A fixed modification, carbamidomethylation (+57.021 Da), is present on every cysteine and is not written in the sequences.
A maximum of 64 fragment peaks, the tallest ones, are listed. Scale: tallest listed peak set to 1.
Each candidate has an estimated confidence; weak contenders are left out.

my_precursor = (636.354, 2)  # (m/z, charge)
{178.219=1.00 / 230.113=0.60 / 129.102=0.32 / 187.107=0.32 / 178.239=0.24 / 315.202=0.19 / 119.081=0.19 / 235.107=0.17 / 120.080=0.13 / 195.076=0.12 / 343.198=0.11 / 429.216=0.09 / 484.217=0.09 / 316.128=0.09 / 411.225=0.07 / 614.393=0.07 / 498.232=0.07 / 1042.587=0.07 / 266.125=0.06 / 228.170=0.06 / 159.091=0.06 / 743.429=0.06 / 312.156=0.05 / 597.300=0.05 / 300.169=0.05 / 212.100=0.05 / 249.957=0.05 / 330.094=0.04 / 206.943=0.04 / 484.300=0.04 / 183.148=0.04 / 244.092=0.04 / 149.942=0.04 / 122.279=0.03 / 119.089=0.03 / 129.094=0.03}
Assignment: TQLWELSVKPA
Reliability: confident
Modifications: none
Formula: C59H94N14O17
Share of listed intensity explained: 34%
Stretches of unproven order: T1-Q2, L6-V8, P10-A11
Fragment matches:
{178.219=1.00 "none" / 230.113=0.60 "b2" / 129.102=0.32 "none" / 187.107=0.32 "y2" / 178.239=0.24 "none" / 315.202=0.19 "y3" / 119.081=0.19 "none" / 235.107=0.17 "none" / 120.080=0.13 "none" / 195.076=0.12 "none" / 343.198=0.11 "b3" / 429.216=0.09 "int LWE" / 484.217=0.09 "none" / 316.128=0.09 "none" / 411.225=0.07 "none" / 614.393=0.07 "y6" / 498.232=0.07 "none" / 1042.587=0.07 "y9" / 266.125=0.06 "none" / 228.170=0.06 "none" / 159.091=0.06 "immonium W" / 743.429=0.06 "y7" / 312.156=0.05 "none" / 597.300=0.05 "none" / 300.169=0.05 "none" / 212.100=0.05 "b2-18" / 249.957=0.05 "none" / 330.094=0.04 "none" / 206.943=0.04 "none" / 484.300=0.04 "none" / 183.148=0.04 "none" / 244.092=0.04 "none" / 149.942=0.04 "none" / 122.279=0.03 "none" / 119.089=0.03 "none" / 129.094=0.03 "none"}

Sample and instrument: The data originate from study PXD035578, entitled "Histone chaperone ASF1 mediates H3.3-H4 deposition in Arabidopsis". The sample originates from Arabidopsis thaliana. Conditions of this sample: strain: Col-0; method: IP-MS, 140 min gradient, Orbitrap. Enzymatic digestion was performed using trypsin. Peptides were fragmented with HCD.